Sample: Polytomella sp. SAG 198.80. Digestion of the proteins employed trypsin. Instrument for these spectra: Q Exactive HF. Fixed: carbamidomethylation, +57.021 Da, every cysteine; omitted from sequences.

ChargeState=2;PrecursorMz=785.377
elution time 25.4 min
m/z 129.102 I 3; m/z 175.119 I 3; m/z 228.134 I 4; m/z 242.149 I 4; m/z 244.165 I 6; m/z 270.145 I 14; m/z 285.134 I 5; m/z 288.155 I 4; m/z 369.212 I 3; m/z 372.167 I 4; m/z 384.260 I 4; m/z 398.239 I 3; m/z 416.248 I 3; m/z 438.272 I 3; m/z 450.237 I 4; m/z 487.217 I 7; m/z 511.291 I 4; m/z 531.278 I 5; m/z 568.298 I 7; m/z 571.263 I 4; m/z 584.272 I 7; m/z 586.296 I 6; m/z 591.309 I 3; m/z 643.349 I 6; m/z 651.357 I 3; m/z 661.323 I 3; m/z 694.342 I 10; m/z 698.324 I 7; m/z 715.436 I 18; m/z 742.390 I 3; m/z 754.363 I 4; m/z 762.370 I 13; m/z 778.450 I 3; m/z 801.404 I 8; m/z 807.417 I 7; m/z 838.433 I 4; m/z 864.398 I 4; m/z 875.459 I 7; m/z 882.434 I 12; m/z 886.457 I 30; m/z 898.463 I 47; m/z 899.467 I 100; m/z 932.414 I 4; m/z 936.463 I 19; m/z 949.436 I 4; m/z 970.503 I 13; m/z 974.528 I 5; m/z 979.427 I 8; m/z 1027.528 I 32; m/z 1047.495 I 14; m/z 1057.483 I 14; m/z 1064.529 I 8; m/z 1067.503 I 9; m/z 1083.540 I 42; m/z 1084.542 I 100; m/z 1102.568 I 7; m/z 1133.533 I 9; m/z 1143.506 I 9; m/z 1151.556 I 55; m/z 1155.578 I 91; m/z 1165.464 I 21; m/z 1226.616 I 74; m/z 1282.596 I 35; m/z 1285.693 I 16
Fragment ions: y2+ 244.165, y4+ 416.248, y5+ 531.278, y6+ 694.342, y7+ 807.417, y8+ 936.463, y9+ 1064.529, y10+ 1151.556, y11+ 1282.596, b3+ 288.155, y1-H2O+ 129.102, y4-H2O+ 398.239, y9-NH3+ 1047.495, y10-H2O+ 1133.533, b3-H2O+ 270.145
Best hit: STVMSQELYDATPK 0.99
Chemical formula: C67H108N16O25S | Calculated mass: 1568.7392 Da | Explained intensity: 20% | Cleavages seen: 9 of 13 | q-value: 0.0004